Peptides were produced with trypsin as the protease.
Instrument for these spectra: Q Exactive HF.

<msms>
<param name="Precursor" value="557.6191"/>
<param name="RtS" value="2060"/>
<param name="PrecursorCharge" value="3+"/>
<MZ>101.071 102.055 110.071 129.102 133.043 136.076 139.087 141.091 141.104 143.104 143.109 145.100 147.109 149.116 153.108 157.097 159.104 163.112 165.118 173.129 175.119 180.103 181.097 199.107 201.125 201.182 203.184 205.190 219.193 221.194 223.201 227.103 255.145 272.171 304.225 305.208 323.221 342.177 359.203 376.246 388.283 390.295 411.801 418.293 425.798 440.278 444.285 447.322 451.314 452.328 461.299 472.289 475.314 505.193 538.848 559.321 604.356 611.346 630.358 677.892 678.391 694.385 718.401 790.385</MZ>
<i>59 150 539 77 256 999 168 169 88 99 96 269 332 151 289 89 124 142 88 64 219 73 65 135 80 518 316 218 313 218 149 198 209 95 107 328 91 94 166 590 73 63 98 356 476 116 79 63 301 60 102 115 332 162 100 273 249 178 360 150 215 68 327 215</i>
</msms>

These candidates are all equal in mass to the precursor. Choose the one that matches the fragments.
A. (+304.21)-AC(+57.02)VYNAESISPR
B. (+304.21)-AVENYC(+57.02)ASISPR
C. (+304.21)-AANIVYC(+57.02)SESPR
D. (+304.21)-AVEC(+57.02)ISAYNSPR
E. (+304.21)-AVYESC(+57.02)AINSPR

Choice B ((+304.21)-AVENYC(+57.02)ASISPR).

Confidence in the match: 0.99
Assignments: immonium E 102.055 | immonium C(cam) 133.043 | immonium Y 136.076 | y1 175.119 | y3++ 180.103 | y2-NH3 255.145 | y2 272.171 | y3-NH3 342.177 | y3 359.203 | b1 376.246 | a2 447.322 | y4 472.289 | b2 475.314 | y5 559.321 | b3 604.356 | y6 630.358 | b4 718.401 | y7 790.385